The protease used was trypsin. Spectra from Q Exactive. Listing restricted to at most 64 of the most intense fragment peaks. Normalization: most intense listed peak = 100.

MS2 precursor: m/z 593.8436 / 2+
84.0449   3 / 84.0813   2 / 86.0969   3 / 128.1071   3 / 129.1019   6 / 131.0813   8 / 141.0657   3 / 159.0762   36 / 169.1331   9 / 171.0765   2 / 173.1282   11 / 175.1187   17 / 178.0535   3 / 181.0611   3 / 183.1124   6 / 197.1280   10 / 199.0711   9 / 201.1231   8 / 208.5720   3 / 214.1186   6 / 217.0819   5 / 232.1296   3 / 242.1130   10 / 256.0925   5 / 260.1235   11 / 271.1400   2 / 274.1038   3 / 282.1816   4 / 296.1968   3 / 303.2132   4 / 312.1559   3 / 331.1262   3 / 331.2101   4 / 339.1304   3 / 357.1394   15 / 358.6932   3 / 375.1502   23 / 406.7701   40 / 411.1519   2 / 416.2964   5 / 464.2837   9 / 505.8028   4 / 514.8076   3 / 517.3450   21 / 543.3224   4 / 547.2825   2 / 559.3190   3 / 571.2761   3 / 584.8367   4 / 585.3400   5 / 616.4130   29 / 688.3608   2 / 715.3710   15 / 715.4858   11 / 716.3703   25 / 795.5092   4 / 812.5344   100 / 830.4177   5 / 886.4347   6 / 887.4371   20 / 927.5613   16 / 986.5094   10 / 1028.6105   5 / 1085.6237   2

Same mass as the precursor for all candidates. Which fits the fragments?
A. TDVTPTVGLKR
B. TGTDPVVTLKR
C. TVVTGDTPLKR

Candidate B: TGTDPVVTLKR. b and y ions matched to peaks: 6 for A, 18 for B and 6 for C.

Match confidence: secure
Assigned peaks: imm. K-NH3 (84.0813); imm. L/I (86.0969); a2 (131.0813); b2-H2O (141.0657); b2 (159.0762); internal-PV-CO (169.1331); y1 (175.1187); internal-PV (197.1280); internal-TD-H2O (199.0711); internal-TD (217.0819); a3 (232.1296); b3-H2O (242.1130); internal-GTD-H2O (256.0925); b3 (260.1235); internal-GTD (274.1038); internal-PVV (296.1968); y2 (303.2132); internal-DPV (312.1559); b4-H2O (357.1394); b4 (375.1502); y7²⁺ (406.7701); y3 (416.2964); y8²⁺ (464.2837); y9-H2O²⁺ (505.8028); y9²⁺ (514.8076); y4 (517.3450); y10²⁺ (543.3224); b6 (571.2761); p-H2O²⁺ (584.8367); p-H2O²⁺ 13C (585.3400); y5 (616.4130); y6 (715.4858); y7-NH3 (795.5092); y7 (812.5344); y8 (927.5613); y9 (1028.6105); y10 (1085.6237)
Looks chimeric with: VTVGNPASEGVR, 2+, precursor 593.31. Ions: b2 (201.1231); y3 (331.2101); y5 (547.2825); y7 (715.3710); y9 (886.4347)